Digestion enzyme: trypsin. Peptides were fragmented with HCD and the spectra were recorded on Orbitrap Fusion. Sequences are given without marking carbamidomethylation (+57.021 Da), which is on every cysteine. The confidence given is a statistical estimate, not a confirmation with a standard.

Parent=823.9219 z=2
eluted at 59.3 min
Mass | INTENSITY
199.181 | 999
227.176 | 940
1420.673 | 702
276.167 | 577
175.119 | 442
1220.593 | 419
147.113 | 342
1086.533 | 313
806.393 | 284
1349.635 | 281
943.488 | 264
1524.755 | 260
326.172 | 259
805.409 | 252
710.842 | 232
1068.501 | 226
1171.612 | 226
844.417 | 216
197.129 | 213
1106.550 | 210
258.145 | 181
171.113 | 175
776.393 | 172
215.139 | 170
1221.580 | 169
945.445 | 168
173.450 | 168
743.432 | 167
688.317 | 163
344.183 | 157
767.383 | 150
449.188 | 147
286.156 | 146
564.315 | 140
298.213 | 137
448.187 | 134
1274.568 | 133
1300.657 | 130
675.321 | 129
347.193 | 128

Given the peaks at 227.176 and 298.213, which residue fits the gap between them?
The difference is 71.037, which corresponds to alanine (A), residue mass 71.037.

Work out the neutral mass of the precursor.
1645.829 Da; that is (m/z − 1.00728) times 2.

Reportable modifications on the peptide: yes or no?
No, none.

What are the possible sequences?
ILAENYVRPDEAEK
Chance of being right: 99%

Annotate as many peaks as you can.
  147.113 y1
  199.181 a2
  227.176 b2
  258.145 y2-H2O
  298.213 b3
  347.193 y3
  675.321 y11^2+
  688.317 y6
  710.842 y12^2+
  767.383 y13^2+
  844.417 y7
  943.488 y8
  1106.550 y9
  1171.612 b10
  1220.593 y10
  1300.657 b11
  1349.635 y11
  1420.673 y12